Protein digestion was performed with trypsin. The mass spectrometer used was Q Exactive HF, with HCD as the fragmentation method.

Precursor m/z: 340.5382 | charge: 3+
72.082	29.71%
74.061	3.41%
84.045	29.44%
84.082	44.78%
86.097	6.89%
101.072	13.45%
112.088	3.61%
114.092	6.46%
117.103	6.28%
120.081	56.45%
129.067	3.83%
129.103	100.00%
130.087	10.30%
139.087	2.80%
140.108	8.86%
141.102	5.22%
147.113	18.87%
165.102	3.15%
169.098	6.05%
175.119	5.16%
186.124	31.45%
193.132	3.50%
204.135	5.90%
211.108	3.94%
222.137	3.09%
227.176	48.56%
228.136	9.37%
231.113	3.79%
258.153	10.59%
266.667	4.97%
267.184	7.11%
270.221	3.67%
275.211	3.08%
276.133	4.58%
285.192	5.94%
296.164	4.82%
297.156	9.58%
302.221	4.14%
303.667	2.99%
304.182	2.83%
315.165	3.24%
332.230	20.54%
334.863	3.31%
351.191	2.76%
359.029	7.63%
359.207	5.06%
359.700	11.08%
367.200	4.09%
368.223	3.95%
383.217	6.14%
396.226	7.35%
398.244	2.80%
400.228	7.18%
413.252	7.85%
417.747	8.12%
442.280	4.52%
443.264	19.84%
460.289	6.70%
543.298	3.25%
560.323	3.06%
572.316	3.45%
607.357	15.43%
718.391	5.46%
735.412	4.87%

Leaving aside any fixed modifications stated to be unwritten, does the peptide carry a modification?
No, none to report.

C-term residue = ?
Lysine, symbol K.

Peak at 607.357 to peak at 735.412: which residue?
Delta = 128.055; match: glutamine (Q) (residue mass 128.059).

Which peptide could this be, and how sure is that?
GKVQFQGKK [99%]

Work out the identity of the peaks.
147.11,y1+ +K
74.06,y1++
275.21,y2+ +K
332.23,y3+ +G
460.29,y4+ +Q
607.36,y5+ +F
304.18,y5++
735.41,y6+ +Q
417.75,y7++ +V
186.12,b2+ +GK
285.19,b3+ +V
413.25,b4+ +Q
560.32,b5+ +F
129.10,y1-H2O+
130.09,y1-NH3+
442.28,y4-H2O+
443.26,y4-NH3+
222.14,y4-NH3++
718.39,y6-NH3+
359.70,y6-NH3++
169.10,b2-NH3+
267.18,b3-H2O+
396.23,b4-NH3+
543.30,b5-NH3+
334.86,precursor-NH3+++
228.14,internal-VQ
276.13,internal-QF
72.08,V immonium
84.05,Q-NH3 immonium
84.08,K-NH3 immonium
101.07,Q immonium
120.08,F immonium

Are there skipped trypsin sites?
Uncut after K2 and K8; total 2.

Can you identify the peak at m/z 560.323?
Peak at m/z 560.323, assigned b5+: the first 5 residues (GKVQF), charge 1+.